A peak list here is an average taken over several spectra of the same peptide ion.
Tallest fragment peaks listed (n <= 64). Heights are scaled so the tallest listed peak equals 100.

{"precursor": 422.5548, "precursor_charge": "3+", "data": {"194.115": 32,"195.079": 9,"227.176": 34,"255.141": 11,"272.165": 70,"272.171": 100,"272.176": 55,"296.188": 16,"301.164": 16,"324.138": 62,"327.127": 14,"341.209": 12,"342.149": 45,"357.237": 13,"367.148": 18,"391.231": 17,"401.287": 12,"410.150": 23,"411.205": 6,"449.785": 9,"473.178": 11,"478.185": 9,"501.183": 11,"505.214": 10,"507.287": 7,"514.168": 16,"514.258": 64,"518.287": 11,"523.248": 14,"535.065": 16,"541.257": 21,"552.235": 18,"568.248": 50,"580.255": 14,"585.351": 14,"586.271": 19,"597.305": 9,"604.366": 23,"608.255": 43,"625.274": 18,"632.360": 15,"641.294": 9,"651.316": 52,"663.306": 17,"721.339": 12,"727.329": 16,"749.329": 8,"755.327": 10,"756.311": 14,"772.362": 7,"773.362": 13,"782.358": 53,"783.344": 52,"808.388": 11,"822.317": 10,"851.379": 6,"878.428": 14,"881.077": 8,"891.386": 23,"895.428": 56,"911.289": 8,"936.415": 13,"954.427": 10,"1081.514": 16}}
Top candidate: ALWLMHGFYK
Est. probability: 99%
Chemical formula: C63H88N14O12S
Calculated monoisotopic mass: 1264.6427 Da
Intensity explained: 23%
Annotation: 342.149 [internal HGF], 505.214 [internal HGFY], 514.258 [y4], 541.257 [y8++], 597.305 [b5-H2O], 651.316 [y5], 782.358 [y6], 895.428 [y7], 1081.514 [y8]

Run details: Material from Zea mays was analysed. Fragmentation was carried out by CID.